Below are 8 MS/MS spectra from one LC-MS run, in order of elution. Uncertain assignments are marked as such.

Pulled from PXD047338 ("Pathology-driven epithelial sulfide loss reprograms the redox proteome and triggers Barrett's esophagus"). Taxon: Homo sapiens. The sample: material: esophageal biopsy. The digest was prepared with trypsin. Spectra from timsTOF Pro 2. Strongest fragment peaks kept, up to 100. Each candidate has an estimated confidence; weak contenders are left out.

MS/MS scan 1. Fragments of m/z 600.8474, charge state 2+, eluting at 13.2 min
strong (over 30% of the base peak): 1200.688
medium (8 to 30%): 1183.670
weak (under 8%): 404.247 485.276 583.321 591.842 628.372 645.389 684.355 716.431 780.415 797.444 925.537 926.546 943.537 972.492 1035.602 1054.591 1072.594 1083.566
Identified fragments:
- 1200.688: parent
- 716.431: y6
- 1072.594: y9
- 943.537: y8
- 1054.591: b9
- 926.546: y8-NH3
- 797.444: b7
- 591.842: parent-H2O²⁺
- 684.355: b6
- 645.389: y5
- 485.276: b4
- 925.537: b8
- 780.415: b7-NH3
- 404.247: y3
- 628.372: y5-NH3
Ranking:
1) KENIAQLKEK	0.99
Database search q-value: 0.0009 | Source protein: Guanylate-binding protein 6 (GBP6, Q6ZN66)

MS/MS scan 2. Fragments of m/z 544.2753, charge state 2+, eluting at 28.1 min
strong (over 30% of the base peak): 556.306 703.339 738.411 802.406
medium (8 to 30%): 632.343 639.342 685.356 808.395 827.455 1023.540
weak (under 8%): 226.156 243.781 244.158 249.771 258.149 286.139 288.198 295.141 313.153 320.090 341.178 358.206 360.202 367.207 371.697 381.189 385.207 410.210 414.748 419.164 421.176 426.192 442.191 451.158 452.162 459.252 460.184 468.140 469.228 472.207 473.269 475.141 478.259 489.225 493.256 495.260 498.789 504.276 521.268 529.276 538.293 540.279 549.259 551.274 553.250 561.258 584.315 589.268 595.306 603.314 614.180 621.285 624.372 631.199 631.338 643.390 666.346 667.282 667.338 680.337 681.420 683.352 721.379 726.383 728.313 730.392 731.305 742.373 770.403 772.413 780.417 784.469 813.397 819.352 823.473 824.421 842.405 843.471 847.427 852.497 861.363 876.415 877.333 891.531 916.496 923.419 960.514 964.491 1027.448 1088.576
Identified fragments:
- 556.306: y5
- 703.339: y6
- 802.406: y7
- 738.411: y7-CH4SO
- 639.342: y6-CH4SO
- 666.346: b7-CH4SO
- 538.293: y5-H2O
- 459.252: y4
- 286.139: b3
- 923.419: b9-H2O
- 385.207: b4
- 460.184: M[+15.9949]PTN internal
- 341.178: y3-NH3
- 358.206: y3
Ranking:
1) DGIVM[+15.9949]PTNPK	0.99
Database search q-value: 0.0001 | Source protein: Junctional adhesion molecule A (F11R, Q9Y624)

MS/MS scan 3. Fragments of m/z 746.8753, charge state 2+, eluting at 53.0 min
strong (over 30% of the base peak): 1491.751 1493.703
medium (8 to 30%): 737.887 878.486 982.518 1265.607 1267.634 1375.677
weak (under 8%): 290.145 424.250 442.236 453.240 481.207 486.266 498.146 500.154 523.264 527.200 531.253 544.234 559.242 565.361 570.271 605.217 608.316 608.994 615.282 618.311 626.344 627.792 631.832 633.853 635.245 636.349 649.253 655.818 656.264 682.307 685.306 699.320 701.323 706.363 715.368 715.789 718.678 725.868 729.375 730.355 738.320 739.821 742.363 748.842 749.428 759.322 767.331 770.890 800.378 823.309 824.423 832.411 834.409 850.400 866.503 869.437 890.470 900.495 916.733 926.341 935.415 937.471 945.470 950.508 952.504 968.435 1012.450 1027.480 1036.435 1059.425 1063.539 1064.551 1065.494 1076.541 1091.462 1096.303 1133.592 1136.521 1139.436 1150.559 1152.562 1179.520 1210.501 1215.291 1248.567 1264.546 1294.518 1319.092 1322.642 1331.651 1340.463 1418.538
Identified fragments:
- 1265.607: y11
- 878.486: y7
- 1375.677: y12-H2O
- 749.428: y6
- 636.349: y5
- 615.282: b6
- 523.264: y4
- 1248.567: y11-NH3
- 1063.539: y9
- 527.200: b5-NH3
- 544.234: b5
Ranking:
1) VQDSNAEILANYR	0.90
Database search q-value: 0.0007 | Source protein: Uveal autoantigen with coiled-coil domains and ankyrin repeats (UACA, Q9BZF9)

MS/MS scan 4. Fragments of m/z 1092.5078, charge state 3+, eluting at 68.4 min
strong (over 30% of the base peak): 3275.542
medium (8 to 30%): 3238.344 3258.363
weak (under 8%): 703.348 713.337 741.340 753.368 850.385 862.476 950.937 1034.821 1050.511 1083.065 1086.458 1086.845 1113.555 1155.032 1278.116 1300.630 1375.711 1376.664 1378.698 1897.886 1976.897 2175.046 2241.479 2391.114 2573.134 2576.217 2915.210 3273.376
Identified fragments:
- 703.348: y6
- 2573.134: b25
- 1376.664: y12
- 850.385: y7
- 1086.845: parent-NH3³⁺
- 1113.555: b11
- 1976.897: y18
- 1155.032: b23-H2O²⁺
- 1050.511: y9
Ranking:
1) AADGPGDRFIIGESQAGEQPTQTVM[+15.9949]PGQVM[+15.9949]R	0.60

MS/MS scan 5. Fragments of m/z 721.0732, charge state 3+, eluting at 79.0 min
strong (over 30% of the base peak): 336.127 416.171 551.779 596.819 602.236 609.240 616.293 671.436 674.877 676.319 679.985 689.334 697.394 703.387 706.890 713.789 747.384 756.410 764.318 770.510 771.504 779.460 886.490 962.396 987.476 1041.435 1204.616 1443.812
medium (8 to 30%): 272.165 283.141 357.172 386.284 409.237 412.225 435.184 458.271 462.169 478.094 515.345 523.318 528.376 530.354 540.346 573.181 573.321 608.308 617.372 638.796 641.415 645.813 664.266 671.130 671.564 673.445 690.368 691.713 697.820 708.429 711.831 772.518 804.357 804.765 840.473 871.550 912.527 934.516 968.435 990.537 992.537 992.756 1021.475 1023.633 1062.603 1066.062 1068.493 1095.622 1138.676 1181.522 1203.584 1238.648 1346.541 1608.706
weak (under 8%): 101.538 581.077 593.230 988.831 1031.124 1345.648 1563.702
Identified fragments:
- 770.510: y8
- 671.436: y7
- 551.779: b10²⁺
- 515.345: y5
- 645.813: b12²⁺
- 840.473: b8
- 1203.584: b11
- 540.346: b5
- 871.550: y9
- 412.225: b8-NH3²⁺
- 523.318: b5-NH3
- 272.165: y3-NH3
Ranking:
1) KAVQLTQAM[+15.9949]DTSTVGVLLAAK	0.90
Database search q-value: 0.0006 | Source protein: Protein transport protein Sec31A (SEC31A, O94979)

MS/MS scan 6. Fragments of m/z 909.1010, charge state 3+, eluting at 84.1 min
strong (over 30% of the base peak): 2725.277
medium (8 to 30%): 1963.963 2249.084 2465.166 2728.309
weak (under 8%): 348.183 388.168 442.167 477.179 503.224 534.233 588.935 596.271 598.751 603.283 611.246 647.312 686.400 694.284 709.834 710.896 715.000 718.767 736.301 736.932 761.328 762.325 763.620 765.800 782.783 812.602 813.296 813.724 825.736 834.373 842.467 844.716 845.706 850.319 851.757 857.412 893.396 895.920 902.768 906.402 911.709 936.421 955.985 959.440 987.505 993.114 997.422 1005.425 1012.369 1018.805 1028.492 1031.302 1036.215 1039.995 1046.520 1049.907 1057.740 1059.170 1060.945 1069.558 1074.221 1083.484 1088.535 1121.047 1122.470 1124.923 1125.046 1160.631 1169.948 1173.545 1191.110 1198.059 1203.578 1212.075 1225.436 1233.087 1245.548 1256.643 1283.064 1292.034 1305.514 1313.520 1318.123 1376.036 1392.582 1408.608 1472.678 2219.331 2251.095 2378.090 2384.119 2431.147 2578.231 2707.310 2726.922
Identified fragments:
- 2725.277: parent
- 2465.166: y23
- 1963.963: y18
- 2249.084: y21
- 2378.090: y22
- 2578.231: y24
- 647.312: b6
- 1233.087: y23²⁺
- 1039.995: y19²⁺
- 762.325: b7
- 1125.046: y21²⁺
- 534.233: b5
- 1028.492: y10
- 1173.545: b22-NH3²⁺
- 761.328: y7
Ranking:
1) M[+15.9949]ISEGLDPDLLERPDAPVPDGESEK	0.90
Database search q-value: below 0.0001 | Source protein: WASH complex subunit 3 (WASHC3, Q9Y3C0)

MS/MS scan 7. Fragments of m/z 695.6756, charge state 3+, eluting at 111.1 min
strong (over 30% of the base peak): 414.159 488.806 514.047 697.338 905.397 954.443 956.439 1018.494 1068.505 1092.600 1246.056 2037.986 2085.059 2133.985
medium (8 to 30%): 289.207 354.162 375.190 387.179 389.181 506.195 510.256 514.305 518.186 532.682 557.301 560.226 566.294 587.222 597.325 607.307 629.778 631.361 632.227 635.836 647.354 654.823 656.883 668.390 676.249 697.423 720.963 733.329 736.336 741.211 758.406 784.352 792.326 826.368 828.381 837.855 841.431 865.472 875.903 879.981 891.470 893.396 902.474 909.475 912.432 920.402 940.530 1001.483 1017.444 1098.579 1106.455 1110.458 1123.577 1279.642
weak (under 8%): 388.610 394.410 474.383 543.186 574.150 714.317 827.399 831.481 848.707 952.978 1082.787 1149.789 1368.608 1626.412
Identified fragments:
- 954.443: y7
- 697.338: y5
- 1018.494: b9
- 905.397: b8
- 956.439: y16-NH3²⁺
- 792.326: b7
- 566.294: b10²⁺
- 826.368: y6
- 1001.483: b9-NH3
- 647.354: y10²⁺
- 827.399: y14²⁺
Ranking:
1) RM[+15.9949]QSSADLIIQEFM[+15.9949]DLR	0.90
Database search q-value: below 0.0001 | Source protein: Dystonin (DST, Q03001)

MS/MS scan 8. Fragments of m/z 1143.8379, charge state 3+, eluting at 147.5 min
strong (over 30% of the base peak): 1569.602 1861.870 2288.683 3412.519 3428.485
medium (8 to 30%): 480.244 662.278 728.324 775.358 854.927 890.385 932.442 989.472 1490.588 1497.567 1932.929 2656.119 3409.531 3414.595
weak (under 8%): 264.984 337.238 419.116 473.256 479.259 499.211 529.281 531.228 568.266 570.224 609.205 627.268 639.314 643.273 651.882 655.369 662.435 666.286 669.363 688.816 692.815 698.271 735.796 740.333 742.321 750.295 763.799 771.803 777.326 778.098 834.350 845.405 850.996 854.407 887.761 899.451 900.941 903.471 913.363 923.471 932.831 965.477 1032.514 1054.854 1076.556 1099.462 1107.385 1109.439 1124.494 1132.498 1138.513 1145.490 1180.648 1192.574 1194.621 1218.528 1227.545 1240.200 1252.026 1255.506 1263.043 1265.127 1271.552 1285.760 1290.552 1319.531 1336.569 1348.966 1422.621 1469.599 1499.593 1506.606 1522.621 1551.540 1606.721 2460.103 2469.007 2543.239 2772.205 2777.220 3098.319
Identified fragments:
- 1861.870: y16
- 728.324: y6
- 1932.929: y17
- 1497.567: b13
- 480.244: y4
- 1290.552: y23-NH3²⁺
- 479.259: PGPIN internal
- 854.407: y14²⁺
- 568.266: y9²⁺
- 740.333: y12-H2O²⁺
- 845.405: y14-H2O²⁺
Ranking:
1) NPTDEYLEGMMSEAPGPINFTM[+15.9949]FLTM[+15.9949]FGEK	0.60